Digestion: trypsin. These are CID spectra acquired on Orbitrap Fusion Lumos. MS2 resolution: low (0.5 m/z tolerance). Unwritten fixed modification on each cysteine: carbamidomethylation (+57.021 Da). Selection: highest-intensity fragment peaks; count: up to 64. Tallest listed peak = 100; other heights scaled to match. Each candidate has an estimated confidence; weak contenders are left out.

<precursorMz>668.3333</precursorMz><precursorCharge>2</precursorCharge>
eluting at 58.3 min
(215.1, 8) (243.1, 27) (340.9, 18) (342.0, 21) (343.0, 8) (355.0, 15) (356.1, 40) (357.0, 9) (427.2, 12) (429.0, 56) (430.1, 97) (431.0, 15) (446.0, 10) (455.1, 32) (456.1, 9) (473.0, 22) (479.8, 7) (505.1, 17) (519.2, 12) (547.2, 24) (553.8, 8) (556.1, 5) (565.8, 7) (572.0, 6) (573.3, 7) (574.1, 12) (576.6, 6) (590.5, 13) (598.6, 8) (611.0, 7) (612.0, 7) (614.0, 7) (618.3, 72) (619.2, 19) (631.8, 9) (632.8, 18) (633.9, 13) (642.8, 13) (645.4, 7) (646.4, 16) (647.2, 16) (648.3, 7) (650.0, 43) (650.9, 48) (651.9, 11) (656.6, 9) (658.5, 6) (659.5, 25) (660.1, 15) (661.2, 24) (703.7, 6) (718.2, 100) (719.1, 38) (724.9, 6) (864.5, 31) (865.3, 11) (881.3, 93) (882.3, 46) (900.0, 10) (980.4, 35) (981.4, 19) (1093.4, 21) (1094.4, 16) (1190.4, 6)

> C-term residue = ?
K, lysine.

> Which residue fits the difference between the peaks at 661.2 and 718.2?
Peak-to-peak difference 57.0; matches glycine (G), residue mass 57.0.

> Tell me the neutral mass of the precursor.
The m/z less the proton mass (1.00728), all multiplied by 2, is 1334.652 Da.

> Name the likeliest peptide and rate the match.
IEIVYGPECQK
Confidence: high

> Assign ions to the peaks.
661.2 y5
718.2 y6
881.3 y7
980.4 y8
1093.4 y9
243.1 b2
356.1 b3
455.1 b4
618.3 b5
215.1 a2
427.2 a4
547.2 y9 2+ or y4-NH3
659.5 precursor-H2O 2+
357.0 b3 isotope
456.1 b4 isotope
619.2 b5 isotope
719.1 y6 isotope
882.3 y7 isotope
981.4 y8 isotope
1094.4 y9 isotope

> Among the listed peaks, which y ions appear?
y5, y6, y7, y8 and y9.

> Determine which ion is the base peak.
m/z 718.2 is assigned as y6, that is, the last 6 residues (GPECQK), charge 1+.